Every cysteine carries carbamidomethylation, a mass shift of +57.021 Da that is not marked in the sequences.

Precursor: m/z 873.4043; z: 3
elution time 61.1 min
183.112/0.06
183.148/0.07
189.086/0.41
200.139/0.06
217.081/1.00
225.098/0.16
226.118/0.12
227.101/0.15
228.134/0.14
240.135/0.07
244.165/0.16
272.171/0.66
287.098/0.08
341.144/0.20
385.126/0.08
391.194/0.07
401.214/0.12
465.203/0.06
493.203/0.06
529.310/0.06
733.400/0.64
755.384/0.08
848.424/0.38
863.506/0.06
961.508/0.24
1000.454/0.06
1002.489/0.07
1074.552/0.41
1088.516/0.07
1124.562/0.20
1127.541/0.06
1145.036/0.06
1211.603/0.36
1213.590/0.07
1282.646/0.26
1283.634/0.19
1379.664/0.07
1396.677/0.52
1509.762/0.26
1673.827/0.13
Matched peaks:
272.17 → y2
401.21 → y3
529.31 → y4
733.40 → y6
848.42 → y7
961.51 → y8
1124.56 → y9
1211.60 → y10
1282.65 → y11
1396.68 → y12
1509.76 → y13
755.38 → y13^2+
1145.04 → y21^2+
217.08 → b2
1379.66 → y12-17
189.09 → a2
200.14 → internal IN-28
227.10 → internal EP
228.13 → internal IN
391.19 → internal NYI
What it could be:
1. SEIN[Deamidated]GDAGSNYINASYIDGFKEPR: 0.90
2. SEINGDAGSN[Deamidated]YINASYIDGFKEPR: 0.05
Chemical formula: C113H168N30O42
Calculated mass: 2617.1932 Da
Mass error: -0.8 ppm
Intensity explained: 72%
Backbone bonds with an ion: 13 of 23
Organism: Homo sapiens

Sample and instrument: The sample was taken from Homo sapiens. Sample details: clinical group: rheumatoid arthritis; material: CD19+ B cells; method: LC-MS/MS Q Exactive. The data were collected using HCD fragmentation.